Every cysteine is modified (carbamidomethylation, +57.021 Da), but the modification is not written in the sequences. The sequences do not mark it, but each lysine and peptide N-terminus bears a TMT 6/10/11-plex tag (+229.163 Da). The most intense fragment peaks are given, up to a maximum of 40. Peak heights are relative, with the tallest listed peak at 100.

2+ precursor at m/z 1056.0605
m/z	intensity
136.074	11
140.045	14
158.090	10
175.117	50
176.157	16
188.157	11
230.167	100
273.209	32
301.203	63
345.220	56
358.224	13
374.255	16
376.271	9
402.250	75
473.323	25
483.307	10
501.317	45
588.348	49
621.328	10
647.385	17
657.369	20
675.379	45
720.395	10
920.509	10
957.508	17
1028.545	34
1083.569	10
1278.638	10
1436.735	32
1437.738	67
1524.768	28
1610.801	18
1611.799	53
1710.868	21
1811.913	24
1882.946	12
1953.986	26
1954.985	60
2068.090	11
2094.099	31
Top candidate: ATVSSPANAYSIVFEGIR
Confidence: confident, 99%
Mods: only the fixed ones
Elemental formula: C92[13C]4H152N23[15N]O29
Calculated monoisotopic mass: 2110.1262 Da
Precursor mass error: -9.3 ppm
Matched intensity: 66%
Bonds covered: 13 of 17
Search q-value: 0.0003
Protein match: Uncharacterized protein (NEMVEDRAFT_v1g198667, A7RL30)
Position in protein: 4314-4331
Peak labels: 230.167 [intact tag], 402.250 [b2], 301.203 [b1], 345.220 [y3], 175.117 [y1], 588.348 [b4], 501.317 [b3], 675.379 [b5], 1028.545 [b9], 1436.735 [y13], 273.209 [a1], 473.323 [a3], 657.369 [b5-H2O], 1610.801 [y15], 957.508 [b8], 647.385 [a5], 374.255 [a2], 136.074 [immonium Y], 621.328 [y5], 483.307 [b3-H2O], 920.509 [y8], 1278.638 [b11], 720.395 [y6], 158.090 [y1-NH3], 1083.569 [y9]

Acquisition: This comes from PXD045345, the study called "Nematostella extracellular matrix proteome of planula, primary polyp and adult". Species: Nematostella vectensis. Recorded for this sample: material: decellularized mesoglea (extracellular matrix). Proteins were digested with trypsin. Acquisition was done on Q Exactive.